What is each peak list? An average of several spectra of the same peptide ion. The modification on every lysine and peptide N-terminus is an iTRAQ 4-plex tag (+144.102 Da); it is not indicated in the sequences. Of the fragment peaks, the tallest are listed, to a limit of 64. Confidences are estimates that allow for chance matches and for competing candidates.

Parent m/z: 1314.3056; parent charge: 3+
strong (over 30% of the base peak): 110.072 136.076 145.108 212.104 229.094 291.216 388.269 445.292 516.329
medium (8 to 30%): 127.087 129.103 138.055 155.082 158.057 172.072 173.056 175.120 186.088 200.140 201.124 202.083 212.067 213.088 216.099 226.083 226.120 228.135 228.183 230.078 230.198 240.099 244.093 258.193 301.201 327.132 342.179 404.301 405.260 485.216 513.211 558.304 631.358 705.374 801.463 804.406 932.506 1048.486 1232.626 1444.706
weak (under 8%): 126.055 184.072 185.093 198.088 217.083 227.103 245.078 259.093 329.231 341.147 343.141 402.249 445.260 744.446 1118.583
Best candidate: IADNFDNNANTKFVTDEEGIPDNWMGLDAGPK
Est. probability: 99%
Mods: only the fixed ones; Calculated mass: 3939.8951 Da; Matched intensity: 69%; Protein match: Phosphoglycerate kinase (PGK, P27362); Position in protein: 287-318; Order not shown by the fragments: D3-N4, D6-N8, A9-I20, P21-D22
Labelled peaks: {"GP-CO internal": 127.087, "cleaved tag": 145.108, "GP internal": 155.082, "PD-CO internal": 185.093, "NA internal": 186.088, "NT-H2O internal": 198.088, "VT internal": 201.124, "DN-CO internal": 202.083, "PD internal": 213.088, "NT internal": 216.099, "TD internal": 217.083, "AGP internal": 226.120, "NN internal": 229.094, "DN internal": 230.078, "a1+": 230.198, "DAG internal": 244.093, "DE internal": 245.078, "b1+": 258.193, "EE internal": 259.093, "y1+": 291.216, "PDN internal": 327.132, "b2+": 329.231, "DAGP internal": 341.147, "y2+": 388.269, "y3+": 445.292, "PDNW internal": 513.211, "y4+": 516.329, "b4+": 558.304, "y5+": 631.358, "b5+": 705.374, "y6+": 744.446, "y7+": 801.463, "y8+": 932.506, "b8+": 1048.486, "y9+": 1118.583, "y10+": 1232.626, "y12+": 1444.706}

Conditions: The sample originates from Plasmodium falciparum. MS2 fragmentation method: HCD.